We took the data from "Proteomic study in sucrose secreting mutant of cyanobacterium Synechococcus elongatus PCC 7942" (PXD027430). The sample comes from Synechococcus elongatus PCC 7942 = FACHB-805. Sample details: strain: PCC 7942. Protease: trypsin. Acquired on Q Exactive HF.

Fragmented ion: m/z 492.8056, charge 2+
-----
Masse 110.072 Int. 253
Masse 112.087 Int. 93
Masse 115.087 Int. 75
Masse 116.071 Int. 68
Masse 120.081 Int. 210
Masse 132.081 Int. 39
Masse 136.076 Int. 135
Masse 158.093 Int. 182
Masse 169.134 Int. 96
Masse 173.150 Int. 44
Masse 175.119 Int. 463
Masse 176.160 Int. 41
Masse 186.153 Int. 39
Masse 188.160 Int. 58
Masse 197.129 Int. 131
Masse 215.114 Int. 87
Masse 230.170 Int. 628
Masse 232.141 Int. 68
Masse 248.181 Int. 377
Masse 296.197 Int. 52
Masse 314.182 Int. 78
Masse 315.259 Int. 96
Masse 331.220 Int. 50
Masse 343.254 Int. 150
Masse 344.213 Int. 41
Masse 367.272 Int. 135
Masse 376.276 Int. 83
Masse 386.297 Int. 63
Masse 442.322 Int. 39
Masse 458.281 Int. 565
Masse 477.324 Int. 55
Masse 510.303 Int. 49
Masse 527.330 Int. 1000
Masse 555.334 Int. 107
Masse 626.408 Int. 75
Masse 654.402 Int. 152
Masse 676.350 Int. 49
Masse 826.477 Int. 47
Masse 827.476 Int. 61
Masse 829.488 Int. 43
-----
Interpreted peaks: immonium R-NH3 (112.087), y1-NH3 (158.093), int(PV-CO) (169.134), y1 (175.119), int(PV) (197.129), y2-NH3 (215.114), intact tag (230.170), y2 (232.141), int(PVV) (296.197), y3-NH3 (314.182), a1 (315.259), b1 (343.254), b2 (458.281), y5-NH3 (510.303), y5 (527.330), b3 (555.334), a4 (626.408), b4 (654.402)
Matches:
1. (+229.16)-LDPVVGR - high
Precursor mass error: -0.0 ppm | Cleavages seen: 6 of 6 | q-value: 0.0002 | Stretches of unproven order: none